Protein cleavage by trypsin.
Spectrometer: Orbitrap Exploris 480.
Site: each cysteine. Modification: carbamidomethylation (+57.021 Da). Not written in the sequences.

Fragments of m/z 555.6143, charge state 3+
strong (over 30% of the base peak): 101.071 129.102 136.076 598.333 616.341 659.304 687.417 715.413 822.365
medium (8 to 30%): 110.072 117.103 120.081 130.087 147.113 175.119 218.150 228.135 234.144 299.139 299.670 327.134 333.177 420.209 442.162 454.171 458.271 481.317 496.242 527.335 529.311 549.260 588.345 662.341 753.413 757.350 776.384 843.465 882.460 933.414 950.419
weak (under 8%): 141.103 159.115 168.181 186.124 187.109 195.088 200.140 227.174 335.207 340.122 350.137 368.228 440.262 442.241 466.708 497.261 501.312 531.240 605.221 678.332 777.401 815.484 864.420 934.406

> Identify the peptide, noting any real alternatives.
RLSTASVQYYYDAK
Probability correct: 0.99

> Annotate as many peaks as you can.
y1 at 147.11, y2 at 218.15, y3 at 333.18, y4 at 496.24, y5 at 659.30, y6 at 822.37, y7 at 950.42, b4 at 458.27, b5 at 529.31, b6 at 616.34, b7 at 715.41, b8 at 843.47, y1-H2O at 129.10, y1-NH3 at 130.09, y2-H2O at 200.14, y7-NH3 at 933.41, y7-H2O²⁺ at 466.71, b4-H2O at 440.26, b6-H2O at 598.33, b6-H2O²⁺ at 299.67, a5 at 501.31, a6 at 588.35, a7 at 687.42, int(SV-CO) at 159.12, int(SV) at 187.11, int(VQ) at 228.14, int(YY-CO) at 299.14, int(YY) at 327.13, int(YDA) at 350.14, int(YYD) at 442.16, int(YYYD) at 605.22, immonium Q at 101.07, immonium Y at 136.08

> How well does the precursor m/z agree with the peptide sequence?
Calc. m/z 555.6141, error +0.3 ppm.

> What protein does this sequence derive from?
MICOS subunit MIC26 (MIC26, P50087), residues 197 to 210.

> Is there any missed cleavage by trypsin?
Count: 1. Location: after R1.